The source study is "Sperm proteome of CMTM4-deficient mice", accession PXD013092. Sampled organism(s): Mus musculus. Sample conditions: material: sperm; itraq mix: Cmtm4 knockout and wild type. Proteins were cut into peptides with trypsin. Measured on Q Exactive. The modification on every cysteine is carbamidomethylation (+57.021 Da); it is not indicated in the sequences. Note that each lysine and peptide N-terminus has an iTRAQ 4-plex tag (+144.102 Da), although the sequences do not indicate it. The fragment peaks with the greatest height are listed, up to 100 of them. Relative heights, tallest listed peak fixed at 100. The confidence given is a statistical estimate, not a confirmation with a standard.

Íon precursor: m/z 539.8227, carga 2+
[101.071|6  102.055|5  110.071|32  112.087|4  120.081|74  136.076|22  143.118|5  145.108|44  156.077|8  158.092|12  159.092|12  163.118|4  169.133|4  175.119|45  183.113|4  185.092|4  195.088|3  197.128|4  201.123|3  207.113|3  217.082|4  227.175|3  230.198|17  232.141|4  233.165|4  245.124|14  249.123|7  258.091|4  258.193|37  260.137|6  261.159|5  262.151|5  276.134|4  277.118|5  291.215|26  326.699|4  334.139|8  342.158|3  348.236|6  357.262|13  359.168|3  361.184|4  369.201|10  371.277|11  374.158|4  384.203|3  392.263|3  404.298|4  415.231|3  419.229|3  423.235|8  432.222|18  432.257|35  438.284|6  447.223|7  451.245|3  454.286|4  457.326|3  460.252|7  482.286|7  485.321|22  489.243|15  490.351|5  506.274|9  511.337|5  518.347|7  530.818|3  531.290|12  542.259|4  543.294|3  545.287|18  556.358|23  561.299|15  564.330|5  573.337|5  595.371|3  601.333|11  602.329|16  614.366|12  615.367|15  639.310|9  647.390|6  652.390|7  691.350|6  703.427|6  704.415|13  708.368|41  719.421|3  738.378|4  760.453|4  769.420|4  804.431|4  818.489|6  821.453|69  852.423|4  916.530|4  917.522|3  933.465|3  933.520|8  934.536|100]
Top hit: LLFEGISR [99%]
PTMs: only the fixed ones
Molecular formula: C47[13C]3H83N12[15N]O13
Precursor mass error: +0.4 ppm
Share of listed intensity explained: 43%
Bonds covered: 7 of 7
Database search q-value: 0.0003
Source protein: Predicted gene 45521 (Gm45521, A0A1B0GRK0)
Position in protein: 117-124
Measured neutral mass: 1077.631 Da
Residues the ladder does not order: none
Fragment assignments: 120.081 (imm(F)), 821.453 (y7), 175.119 (y1), 145.108 (cleaved tag), 708.368 (y6), 258.193 (b1), 432.257 (y4), 230.198 (a1), 561.299 (y5), 245.124 (y2-NH3), 704.415 (b5), 158.092 (y1-NH3), 371.277 (b2), 334.139 (FEG internal), 518.347 (b3), 447.223 (LFEG internal), 647.390 (b4), 102.055 (imm(E)), 262.151 (y2), 490.351 (a3), 804.431 (y7-NH3), 112.087 (imm(R-NH3)), 543.294 (y5-H2O), 530.818 (parent-H2O++), 415.231 (y4-NH3)